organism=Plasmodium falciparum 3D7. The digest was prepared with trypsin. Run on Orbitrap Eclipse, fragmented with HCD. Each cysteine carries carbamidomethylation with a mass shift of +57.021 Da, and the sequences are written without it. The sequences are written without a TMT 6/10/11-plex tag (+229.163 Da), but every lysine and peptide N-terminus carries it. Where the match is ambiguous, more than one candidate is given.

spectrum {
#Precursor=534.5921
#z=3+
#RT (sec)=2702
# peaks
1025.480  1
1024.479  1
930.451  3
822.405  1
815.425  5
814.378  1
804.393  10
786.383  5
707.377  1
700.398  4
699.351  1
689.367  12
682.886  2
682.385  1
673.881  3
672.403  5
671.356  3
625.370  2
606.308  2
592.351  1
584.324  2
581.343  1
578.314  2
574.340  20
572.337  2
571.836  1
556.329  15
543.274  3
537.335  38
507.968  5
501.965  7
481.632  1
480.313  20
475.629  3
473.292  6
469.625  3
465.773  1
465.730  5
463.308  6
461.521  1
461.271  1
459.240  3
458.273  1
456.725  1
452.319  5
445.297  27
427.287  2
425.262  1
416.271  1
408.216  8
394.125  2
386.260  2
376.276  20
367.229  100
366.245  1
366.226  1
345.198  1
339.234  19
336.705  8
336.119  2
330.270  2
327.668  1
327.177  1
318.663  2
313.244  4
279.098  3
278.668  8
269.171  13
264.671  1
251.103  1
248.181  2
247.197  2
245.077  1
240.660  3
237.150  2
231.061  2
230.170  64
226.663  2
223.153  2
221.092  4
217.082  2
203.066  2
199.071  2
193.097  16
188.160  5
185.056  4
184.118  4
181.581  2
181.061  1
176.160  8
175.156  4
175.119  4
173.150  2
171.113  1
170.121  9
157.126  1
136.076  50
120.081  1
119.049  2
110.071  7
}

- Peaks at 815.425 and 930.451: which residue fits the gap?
  Gap: 115.026 | Match: aspartate (D) | Residue mass: 115.027

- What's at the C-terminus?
  Lysine, i.e. K.

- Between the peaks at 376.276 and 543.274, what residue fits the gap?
  A gap of 166.998 fits serine (S) with phosphorylation, residue mass 166.998.

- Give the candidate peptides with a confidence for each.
  HIGYDDES(+79.97)K (0.99)

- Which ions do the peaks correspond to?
  367.229  b(1)
230.170  intact tag
136.076  immonium Y
537.335  b(3)
445.297  y(2)-H3PO4
480.313  b(2)
574.340  y(3)-H3PO4
376.276  y(1)
339.234  a(1)
193.097  internal-GY-CO
269.171  b(3)²⁺
689.367  y(4)-H3PO4
804.393  y(5)-H3PO4
408.216  b(5)²⁺
110.071  immonium H
452.319  a(2)
672.403  a(4)
465.730  b(6)²⁺
815.425  b(5)
184.118  b(1)²⁺
221.092  internal-GY
700.398  b(4)
930.451  b(6)
543.274  y(2)
240.660  b(2)²⁺
279.098  internal-YD
223.153  y(2)-H3PO4²⁺
336.119  internal-GYD
394.125  internal-YDD
231.061  internal-DD
217.082  internal-DE-CO
203.066  internal-DD-CO
245.077  internal-DE
1025.480  y(7)-H3PO4 iso1
1024.479  y(7)-H3PO4
171.113  internal-IG
251.103  internal-YD-CO
682.385  b(4)-H2O
456.725  b(6)-H2O²⁺

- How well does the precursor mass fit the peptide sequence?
  Expected m/z 534.5919; deviation +0.3 ppm.

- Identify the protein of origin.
  S-adenosylmethionine synthase (PF3D7_0922200, Q7K6A4), residues 82 to 90.

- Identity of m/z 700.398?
  The peak at m/z 700.398 is assigned to b(4), which represents the first 4 residues (HIGY), charge 1+.